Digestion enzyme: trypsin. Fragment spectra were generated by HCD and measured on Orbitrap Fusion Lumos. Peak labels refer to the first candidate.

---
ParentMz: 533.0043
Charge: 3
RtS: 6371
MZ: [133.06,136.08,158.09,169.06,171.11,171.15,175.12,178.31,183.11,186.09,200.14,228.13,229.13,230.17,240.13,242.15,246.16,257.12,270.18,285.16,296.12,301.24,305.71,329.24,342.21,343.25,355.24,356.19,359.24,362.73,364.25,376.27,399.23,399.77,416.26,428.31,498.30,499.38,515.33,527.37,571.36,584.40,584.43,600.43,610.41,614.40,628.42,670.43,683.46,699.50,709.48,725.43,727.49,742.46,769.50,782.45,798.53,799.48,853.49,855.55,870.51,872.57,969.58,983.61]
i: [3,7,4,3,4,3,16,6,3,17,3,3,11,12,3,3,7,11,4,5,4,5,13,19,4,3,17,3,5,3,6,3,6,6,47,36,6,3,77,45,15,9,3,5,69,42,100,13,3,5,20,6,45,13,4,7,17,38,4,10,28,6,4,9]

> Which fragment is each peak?
628.42 [b4] | 515.33 [y5] | 610.41 [b4-H2O] | 416.26 [y4] | 527.37 [b3] | 727.49 [b5] | 614.40 [y6] | 799.48 [y8] | 428.31 [b2] | 870.51 [y9] | 709.48 [b5-H2O] | 329.24 [b1] | 186.09 [internal-GQ] | 798.53 [b6] | 175.12 [y1] | 742.46 [y7] | 230.17 [cleaved tag] | 229.13 [y2-NH3] | 257.12 [internal-AGQ] | 855.55 [b7] | 983.61 [b8] | 782.45 [y8-NH3] | 246.16 [y2] | 399.23 [y4-NH3] | 725.43 [y7-NH3] | 498.30 [y5-NH3] | 285.16 [internal-GQV] | 359.24 [y3] | 301.24 [a1] | 699.50 [a5] | 600.43 [a4] | 270.18 [internal-VGL] | 158.09 [y1-NH3] | 171.11 [internal-VA] | 969.58 [y10] | 342.21 [y3-NH3] | 853.49 [y9-NH3] | 499.38 [a3] | 242.15 [internal-GLA] | 228.13 [internal-QV] | 200.14 [internal-QV-CO] | 356.19 [internal-VAGQ]

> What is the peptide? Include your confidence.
{"(+229.16)-VVVTVAGQVVGLAR": "99%"}

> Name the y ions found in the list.
y1, y2, y3, y4, y5, y6, y7, y8, y9 and y10.

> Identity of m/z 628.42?
At m/z 628.42 the ion is b4, which denotes the first 4 residues (VVVT), charge 1+.

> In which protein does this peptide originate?
Mucin-2 (Fcgbp, E9Q9C6), residues 2088 to 2101.